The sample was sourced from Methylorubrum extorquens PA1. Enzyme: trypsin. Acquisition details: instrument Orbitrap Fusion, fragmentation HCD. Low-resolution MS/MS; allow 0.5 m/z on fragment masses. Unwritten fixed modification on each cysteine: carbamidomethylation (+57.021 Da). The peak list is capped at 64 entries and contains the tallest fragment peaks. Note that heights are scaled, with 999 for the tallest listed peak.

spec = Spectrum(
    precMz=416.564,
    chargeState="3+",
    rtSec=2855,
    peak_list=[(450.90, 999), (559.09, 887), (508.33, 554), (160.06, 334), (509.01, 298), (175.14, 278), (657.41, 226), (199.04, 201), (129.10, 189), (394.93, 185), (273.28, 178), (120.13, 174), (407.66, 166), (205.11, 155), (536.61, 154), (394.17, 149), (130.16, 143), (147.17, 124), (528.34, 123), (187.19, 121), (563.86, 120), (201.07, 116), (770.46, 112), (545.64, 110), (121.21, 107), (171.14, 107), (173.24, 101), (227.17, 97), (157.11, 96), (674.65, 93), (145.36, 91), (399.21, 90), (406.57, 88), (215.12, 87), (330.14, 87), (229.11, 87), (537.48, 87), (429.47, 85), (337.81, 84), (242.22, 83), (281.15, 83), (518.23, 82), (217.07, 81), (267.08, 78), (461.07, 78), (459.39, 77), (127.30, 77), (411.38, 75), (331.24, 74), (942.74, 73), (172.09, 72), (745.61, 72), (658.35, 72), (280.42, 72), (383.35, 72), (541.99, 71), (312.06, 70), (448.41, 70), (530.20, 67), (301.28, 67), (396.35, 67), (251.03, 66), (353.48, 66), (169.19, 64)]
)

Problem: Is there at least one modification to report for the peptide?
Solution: The answer is no.

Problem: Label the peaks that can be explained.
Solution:
157.11	y1-H2O
175.14	y1
205.11	a2
215.12	b2-H2O
273.28	y4^2+
330.14	b3-H2O
337.81	y5^2+
450.90	y7^2+
459.39	b8^2+
461.07	b4
508.33	y8^2+
528.34	y4-NH3 or b9-H2O^2+
559.09	y9^2+

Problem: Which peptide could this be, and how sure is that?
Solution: MTDLIETIRR
ID confidence: 99%

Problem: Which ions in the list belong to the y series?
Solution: y1, y4, y5, y7, y8 and y9.